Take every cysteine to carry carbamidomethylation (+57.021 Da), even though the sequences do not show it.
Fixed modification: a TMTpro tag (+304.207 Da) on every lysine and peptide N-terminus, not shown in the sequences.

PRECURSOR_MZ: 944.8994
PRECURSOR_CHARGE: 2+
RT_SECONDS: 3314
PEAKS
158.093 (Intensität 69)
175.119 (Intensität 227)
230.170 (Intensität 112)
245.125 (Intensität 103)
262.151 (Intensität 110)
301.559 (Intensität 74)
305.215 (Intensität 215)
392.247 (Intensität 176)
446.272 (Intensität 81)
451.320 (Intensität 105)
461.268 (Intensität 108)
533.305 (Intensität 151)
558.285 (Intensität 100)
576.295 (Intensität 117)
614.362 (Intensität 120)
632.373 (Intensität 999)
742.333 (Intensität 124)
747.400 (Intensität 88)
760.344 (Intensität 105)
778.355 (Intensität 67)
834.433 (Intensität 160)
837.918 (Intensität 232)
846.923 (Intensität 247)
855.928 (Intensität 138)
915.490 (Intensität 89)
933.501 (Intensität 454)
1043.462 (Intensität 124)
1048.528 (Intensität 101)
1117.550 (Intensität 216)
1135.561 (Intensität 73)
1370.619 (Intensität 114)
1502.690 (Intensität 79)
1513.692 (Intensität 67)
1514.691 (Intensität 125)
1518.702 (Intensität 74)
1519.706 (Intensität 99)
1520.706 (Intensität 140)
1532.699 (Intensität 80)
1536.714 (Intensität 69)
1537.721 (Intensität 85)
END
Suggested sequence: SS[Phospho]DS[Phospho]DVSDVSAISR
Posterior probability: 95%
Modified residues: phosphorylation on S2 and phosphorylation on S4; Theoretical neutral mass: 1887.7825 Da; Precursor mass error: +0.9 ppm; Bonds covered: 10 of 13; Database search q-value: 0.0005; Neutral mass: 1887.784 Da; Residues whose order the peaks leave open: S2-S4, A11-I12
Assignments: y1-NH3 158.093, y1 175.119, y2-NH3 245.125, y2 262.151, cleaved tag 305.215, b1 392.247, y4 446.272, b2-H3PO4 461.268, y5 533.305, b3-H3PO4 576.295, y6-H2O 614.362, y6 632.373, y7 747.400, y8 834.433, y9-H2O 915.490, y9 933.501, y10 1048.528, y11-H3PO4 1117.550

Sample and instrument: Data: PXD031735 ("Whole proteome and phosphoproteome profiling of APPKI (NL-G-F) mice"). Source species: Mus musculus. enzyme=trypsin. Fragmentation: HCD; instrument: Q Exactive HF.